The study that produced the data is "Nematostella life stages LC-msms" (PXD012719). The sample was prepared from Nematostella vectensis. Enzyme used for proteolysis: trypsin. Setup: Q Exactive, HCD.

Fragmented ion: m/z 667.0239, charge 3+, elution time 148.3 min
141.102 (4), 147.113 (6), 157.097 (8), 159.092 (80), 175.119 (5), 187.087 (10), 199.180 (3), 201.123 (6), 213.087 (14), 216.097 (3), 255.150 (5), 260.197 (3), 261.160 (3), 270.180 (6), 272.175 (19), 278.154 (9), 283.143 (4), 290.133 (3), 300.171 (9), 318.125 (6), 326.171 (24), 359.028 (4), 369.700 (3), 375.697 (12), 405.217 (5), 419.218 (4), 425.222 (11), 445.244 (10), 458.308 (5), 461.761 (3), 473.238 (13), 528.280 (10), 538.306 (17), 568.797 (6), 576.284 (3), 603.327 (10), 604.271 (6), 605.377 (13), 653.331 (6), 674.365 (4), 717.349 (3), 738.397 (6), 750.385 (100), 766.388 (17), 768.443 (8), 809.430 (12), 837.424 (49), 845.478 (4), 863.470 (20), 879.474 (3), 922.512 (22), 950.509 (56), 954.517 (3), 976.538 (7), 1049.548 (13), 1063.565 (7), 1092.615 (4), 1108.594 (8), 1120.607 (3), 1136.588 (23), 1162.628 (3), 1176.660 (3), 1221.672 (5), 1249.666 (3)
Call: ARDLFYALWIPDLFMK
How sure: 99%
Elemental formula: C98H143N21O22S | Matched intensity: 77% | Backbone bonds with an ion: 11 of 15 | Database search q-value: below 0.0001 | Protein: Ribonucleoside-diphosphate reductase (NEMVEDRAFT_v1g158066, A7RFW8) | Protein positions: 335-350 | Order not shown by the fragments: A1-F5
Fragment annotation: 750.385: y6, 159.092: immonium W, 950.509: b8, 837.424: b7, 326.171: internal IPD, 1136.588: b9, 922.512: a8, 863.470: y7, 272.175: internal LW-28, 538.306: y4, 766.388: b6, 213.087: internal PD, 473.238: internal PDLF, 1049.548: y8, 375.697: y6^2+, 809.430: a7, 425.222: y3, 603.327: b5, 300.171: internal LW, 278.154: y2, 1108.594: a9, 568.797: b9^2+, 147.113: y1, 653.331: y5, 738.397: a6, 1221.672: a10, 419.218: b7^2+, 1249.666: b10, 261.160: internal LF, 1162.628: y9